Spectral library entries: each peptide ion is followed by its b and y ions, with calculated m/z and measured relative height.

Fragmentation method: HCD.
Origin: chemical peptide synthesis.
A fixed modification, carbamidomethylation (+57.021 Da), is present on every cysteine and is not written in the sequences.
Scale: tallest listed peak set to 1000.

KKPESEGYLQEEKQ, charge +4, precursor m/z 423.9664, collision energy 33
	129.102 [1000] b(2)++
	147.076 [145] y(1)+
	242.150 [25] b(4)++
	257.197 [47] b(2)+
	275.171 [236] y(2)+
	285.666 [4] b(5)++
	331.161 [22] y(5)++
	350.187 [21] b(6)++
	378.698 [139] b(7)++
	387.703 [8] y(6)++
	404.214 [119] y(3)+
	460.230 [276] b(8)++
	483.293 [22] b(4)+
	497.746 [6] y(8)++
	516.772 [57] b(9)++
	533.257 [152] y(4)+
	570.325 [19] b(5)+
	580.801 [5] b(10)++
	661.315 [45] y(5)+
	699.367 [19] b(6)+
	756.389 [122] b(7)+
	919.452 [91] b(8)+
	1032.536 [7] b(9)+

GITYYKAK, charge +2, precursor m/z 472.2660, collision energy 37
	147.113 [380] y(1)+
	171.113 [681] b(2)+
	218.150 [772] y(2)+
	272.160 [254] b(3)+
	336.689 [46] y(5)++
	346.245 [753] y(3)+
	509.308 [1000] y(4)+
	672.372 [456] y(5)+
	773.419 [679] y(6)+

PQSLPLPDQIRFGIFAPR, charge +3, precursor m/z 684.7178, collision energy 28
	175.119 [17] y(1)+
	226.119 [228] b(2)+
	313.151 [125] b(3)+
	426.235 [121] b(4)+
	602.851 [64] y(10)++
	603.361 [52] y(5)+
	636.372 [8] b(6)+
	708.891 [106] y(12)++
	765.433 [23] y(13)++
	807.451 [36] y(7)+
	813.959 [1000] y(14)++
	870.501 [106] y(15)++
	914.017 [508] y(16)++
	939.517 [9] b(17)++
	978.047 [57] y(17)++

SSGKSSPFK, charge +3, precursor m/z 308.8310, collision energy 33
	147.113 [993] y(1)+
	175.071 [149] b(2)+
	196.121 [87] y(3)++
	294.181 [649] y(2)+
	347.200 [43] y(6)++
	360.188 [198] b(4)+
	375.711 [49] y(7)++
	391.234 [1000] y(3)+
	419.227 [47] y(8)++
	447.220 [354] b(5)+
	478.266 [214] y(4)+
	565.298 [544] y(5)+
	693.393 [63] y(6)+
	750.414 [35] y(7)+

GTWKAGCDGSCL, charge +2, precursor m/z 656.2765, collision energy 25
	132.102 [120] y(1)+
	159.076 [154] b(2)+
	292.133 [1000] y(2)+
	345.156 [52] b(3)+
	379.165 [136] y(3)+
	436.186 [56] y(4)+
	467.198 [88] b(9)++
	473.251 [44] b(4)+
	510.714 [116] b(10)++
	544.288 [169] b(5)+
	551.213 [88] y(5)+
	577.242 [377] y(10)++
	590.729 [103] b(11)++
	601.309 [131] b(6)+
	627.766 [77] y(11)++
	711.244 [105] y(6)+
	761.340 [137] b(7)+
	768.265 [98] y(7)+
	839.302 [224] y(8)+
	876.367 [157] b(8)+
	933.388 [201] b(9)+
	967.397 [322] y(9)+
	1020.420 [604] b(10)+
	1153.476 [224] y(10)+
	1180.451 [152] b(11)+

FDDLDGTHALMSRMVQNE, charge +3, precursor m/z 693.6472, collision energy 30
	148.060 [242] y(1)+
	262.103 [287] y(2)+
	263.103 [806] b(2)+
	378.130 [875] b(3)+
	390.162 [201] y(3)+
	451.188 [84] b(8)++
	489.230 [62] y(4)+
	658.316 [255] y(11)++
	730.335 [102] b(13)++
	737.350 [188] y(13)++
	776.372 [68] y(6)+
	794.864 [396] y(14)++
	795.856 [277] b(14)++
	845.390 [181] b(15)++
	851.406 [210] y(15)++
	863.404 [327] y(7)+
	908.919 [588] y(16)++
	909.419 [1000] b(16)++
	966.433 [719] y(17)++
	966.441 [719] b(17)++
	972.406 [96] b(9)+
	994.444 [462] y(8)+
	1085.490 [125] b(10)+
	1107.529 [507] y(9)+
	1178.566 [499] y(10)+
	1315.625 [123] y(11)+

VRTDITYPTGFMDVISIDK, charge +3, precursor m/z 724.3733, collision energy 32
	147.113 [336] y(1)+
	262.140 [170] y(2)+
	375.224 [102] y(3)+
	462.256 [413] y(4)+
	472.251 [205] b(4)+
	552.788 [43] b(10)++
	575.340 [211] y(5)+
	585.336 [142] b(5)+
	661.837 [268] y(12)++
	674.408 [101] y(6)+
	686.383 [567] b(6)+
	789.435 [238] y(7)+
	849.446 [1000] b(7)+
	850.434 [436] y(15)++
	920.476 [249] y(8)+
	1036.522 [82] y(18)++
	1067.544 [155] y(9)+
	1104.568 [108] b(10)+
	1124.566 [214] y(10)+
	1225.613 [163] y(11)+
	1251.637 [65] b(11)+
	1322.666 [124] y(12)+

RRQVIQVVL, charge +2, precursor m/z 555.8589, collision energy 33
	132.102 [102] y(1)+
	231.170 [223] y(2)+
	270.672 [32] b(4)++
	313.210 [100] b(2)+
	327.214 [92] b(5)++
	330.239 [16] y(3)+
	391.243 [921] b(6)++
	440.777 [1000] b(7)++
	490.312 [898] b(8)++
	540.336 [30] b(4)+
	653.421 [48] b(5)+
	781.479 [112] b(6)+
	880.548 [115] b(7)+
	954.609 [24] y(8)+
	979.616 [18] b(8)+